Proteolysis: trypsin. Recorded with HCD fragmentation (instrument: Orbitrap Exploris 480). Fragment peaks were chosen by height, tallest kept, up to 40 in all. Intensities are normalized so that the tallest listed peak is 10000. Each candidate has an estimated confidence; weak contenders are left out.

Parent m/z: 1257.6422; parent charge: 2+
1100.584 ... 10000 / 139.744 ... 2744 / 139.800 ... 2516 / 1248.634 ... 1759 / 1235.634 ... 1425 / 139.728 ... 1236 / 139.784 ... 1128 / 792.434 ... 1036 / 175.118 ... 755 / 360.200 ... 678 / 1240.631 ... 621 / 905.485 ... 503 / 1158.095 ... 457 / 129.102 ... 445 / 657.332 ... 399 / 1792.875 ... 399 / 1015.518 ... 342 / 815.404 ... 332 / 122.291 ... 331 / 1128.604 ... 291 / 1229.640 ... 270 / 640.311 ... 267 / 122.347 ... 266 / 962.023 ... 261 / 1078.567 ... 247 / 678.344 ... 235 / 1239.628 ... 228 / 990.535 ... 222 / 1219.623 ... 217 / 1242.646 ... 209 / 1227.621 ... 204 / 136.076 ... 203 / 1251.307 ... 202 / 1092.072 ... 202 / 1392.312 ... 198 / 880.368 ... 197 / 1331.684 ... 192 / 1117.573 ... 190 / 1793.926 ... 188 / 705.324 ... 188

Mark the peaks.
175.118 (y_1 +R) | 360.200 (y_3 +NA) | 657.332 (y_6 +PAE) | 815.404 (y_8 +GT) | 1015.518 (y_10 +SI) | 1128.604 (y_11 +I) | 792.434 (y_14^2 +WIR) | 905.485 (y_16^2 +PE) | 962.023 (y_17^2 +L) | 990.535 (y_18^2 +G) | 1100.584 (y_20^2 +GY) | 1158.095 (y_21^2 +D) | 705.324 (b_7) | 640.311 (y_6-NH3) | 1092.072 (y_20-NH3^2) | 1248.634 (precursor-H2O^2) | 136.076 (imm(Y))

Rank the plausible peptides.
AQDGYGLPEWIRISIGTPAENAR
Chance of being right: 99%
Other possibilities: n/a